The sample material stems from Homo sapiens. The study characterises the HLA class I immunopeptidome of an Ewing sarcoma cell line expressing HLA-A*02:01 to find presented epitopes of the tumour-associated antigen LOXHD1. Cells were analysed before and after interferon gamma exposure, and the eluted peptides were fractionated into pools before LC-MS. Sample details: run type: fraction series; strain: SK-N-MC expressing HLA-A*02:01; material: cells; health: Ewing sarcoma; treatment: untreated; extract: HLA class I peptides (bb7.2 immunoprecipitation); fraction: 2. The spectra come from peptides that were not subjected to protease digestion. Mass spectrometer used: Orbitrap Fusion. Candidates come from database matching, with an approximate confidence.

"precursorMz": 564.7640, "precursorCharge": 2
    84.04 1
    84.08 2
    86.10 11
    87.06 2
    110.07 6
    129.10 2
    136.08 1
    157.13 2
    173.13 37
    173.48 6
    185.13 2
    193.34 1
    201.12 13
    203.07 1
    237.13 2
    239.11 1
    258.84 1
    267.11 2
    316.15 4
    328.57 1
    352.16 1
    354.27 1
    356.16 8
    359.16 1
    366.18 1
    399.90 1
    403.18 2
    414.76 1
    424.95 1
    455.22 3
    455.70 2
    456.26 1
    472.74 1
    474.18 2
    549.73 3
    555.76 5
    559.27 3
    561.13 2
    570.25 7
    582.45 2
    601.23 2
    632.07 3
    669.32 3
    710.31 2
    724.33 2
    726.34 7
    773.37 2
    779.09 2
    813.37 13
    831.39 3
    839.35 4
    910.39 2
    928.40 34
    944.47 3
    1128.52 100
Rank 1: SLDSGVDVHEA
Assignment confidence: very strong
Could also be: none
Mods: none; Elemental formula: C46H73N13O20; Calculated mass: 1127.5095 Da; Precursor error: +3.5 ppm; Cleavages seen: 7 of 10; Organism: Homo sapiens; Observed mass: 1127.513 Da; Order not shown by the fragments: S1-L2, H9-A11
Peak identities: 356.16: y3, 455.22: y4, 570.25: y5, 669.32: y6, 726.34: y7, 813.37: y8, 928.40: y9, 201.12: b2, 316.15: b3, 403.18: b4, 559.27: b6, 773.37: b8, 910.39: y9-18, 455.70: y9-18^2+, 173.13: a2, 555.76: precursor-18^2+, 1128.52: precursor, 203.07: internal DS, 237.13: internal VH, 239.11: internal HE-28, 267.11: internal HE, 352.16: internal DVH, 359.16: internal DSGV, 366.18: internal VHE, 84.04: E-18 immonium, 86.10: L/I immonium, 110.07: H immonium